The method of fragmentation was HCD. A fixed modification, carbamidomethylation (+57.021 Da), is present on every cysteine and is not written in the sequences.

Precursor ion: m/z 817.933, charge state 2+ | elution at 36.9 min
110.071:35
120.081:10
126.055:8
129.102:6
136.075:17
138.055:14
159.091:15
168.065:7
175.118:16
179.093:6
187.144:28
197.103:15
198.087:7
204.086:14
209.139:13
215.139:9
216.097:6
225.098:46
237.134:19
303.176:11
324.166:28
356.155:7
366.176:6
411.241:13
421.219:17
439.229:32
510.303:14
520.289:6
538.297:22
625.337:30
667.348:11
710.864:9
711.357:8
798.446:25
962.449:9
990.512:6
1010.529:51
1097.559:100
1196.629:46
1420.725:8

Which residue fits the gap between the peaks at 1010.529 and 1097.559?
The spacing comes out at 87.030. That corresponds to serine (S), residue mass 87.032.

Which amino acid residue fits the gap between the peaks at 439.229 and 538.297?
The difference is 99.068, which corresponds to valine (V), residue mass 99.068.

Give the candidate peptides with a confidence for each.
TISHVSPDSLYLFR (99%)

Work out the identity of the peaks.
{"110.071": "imm H", "120.081": "imm F", "136.075": "imm Y", "175.118": "y(1)", "187.144": "a(2)", "197.103": "internal-SH-CO", "209.139": "internal-HV-CO", "215.139": "b(2)", "225.098": "internal-SH", "237.134": "internal-HV", "324.166": "internal-SHV", "421.219": "b(4)-H2O", "439.229": "b(4)", "510.303": "a(5)", "520.289": "b(5)-H2O", "538.297": "b(5)", "667.348": "y(11)(2+)", "710.864": "y(12)(2+)", "798.446": "y(6)", "1010.529": "y(8)", "1097.559": "y(9)", "1196.629": "y(10)", "1420.725": "y(12)"}